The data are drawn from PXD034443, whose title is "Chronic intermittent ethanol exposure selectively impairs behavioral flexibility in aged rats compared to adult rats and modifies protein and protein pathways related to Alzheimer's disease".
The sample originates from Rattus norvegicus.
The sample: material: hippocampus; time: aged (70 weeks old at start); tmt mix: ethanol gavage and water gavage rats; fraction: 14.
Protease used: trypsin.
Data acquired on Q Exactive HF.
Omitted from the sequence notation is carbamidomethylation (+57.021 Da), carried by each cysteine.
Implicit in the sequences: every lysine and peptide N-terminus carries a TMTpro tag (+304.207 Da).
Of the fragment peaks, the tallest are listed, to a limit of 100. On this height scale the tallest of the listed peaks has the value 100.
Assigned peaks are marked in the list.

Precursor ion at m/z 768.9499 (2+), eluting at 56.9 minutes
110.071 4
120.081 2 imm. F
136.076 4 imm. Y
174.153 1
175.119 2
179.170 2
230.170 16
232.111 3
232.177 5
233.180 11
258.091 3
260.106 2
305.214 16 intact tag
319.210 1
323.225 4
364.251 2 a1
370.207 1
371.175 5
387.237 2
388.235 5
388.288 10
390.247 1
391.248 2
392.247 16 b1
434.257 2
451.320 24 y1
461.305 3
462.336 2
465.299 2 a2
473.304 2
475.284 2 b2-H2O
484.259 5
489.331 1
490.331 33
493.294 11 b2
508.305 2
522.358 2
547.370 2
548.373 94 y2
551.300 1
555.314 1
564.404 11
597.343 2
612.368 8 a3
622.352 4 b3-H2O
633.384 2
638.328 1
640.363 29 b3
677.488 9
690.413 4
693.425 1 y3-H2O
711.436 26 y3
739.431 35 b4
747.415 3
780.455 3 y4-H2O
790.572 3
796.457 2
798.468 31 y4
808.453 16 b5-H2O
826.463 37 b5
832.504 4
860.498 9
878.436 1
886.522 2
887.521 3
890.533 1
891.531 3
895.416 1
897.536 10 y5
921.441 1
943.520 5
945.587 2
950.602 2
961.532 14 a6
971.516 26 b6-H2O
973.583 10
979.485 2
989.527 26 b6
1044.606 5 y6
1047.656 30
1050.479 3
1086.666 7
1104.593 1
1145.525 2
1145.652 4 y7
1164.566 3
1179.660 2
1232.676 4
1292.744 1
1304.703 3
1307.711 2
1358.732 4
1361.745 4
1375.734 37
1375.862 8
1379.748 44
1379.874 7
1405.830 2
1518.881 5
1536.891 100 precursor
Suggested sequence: STFVSYPK
ID confidence: confident, 99%
Other contenders: -
Precursor mass error: +0.5 ppm | Bonds covered: 7 of 7 | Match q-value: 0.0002 | Precursor neutral mass: 1535.885 Da | Residues whose order the peaks leave open: none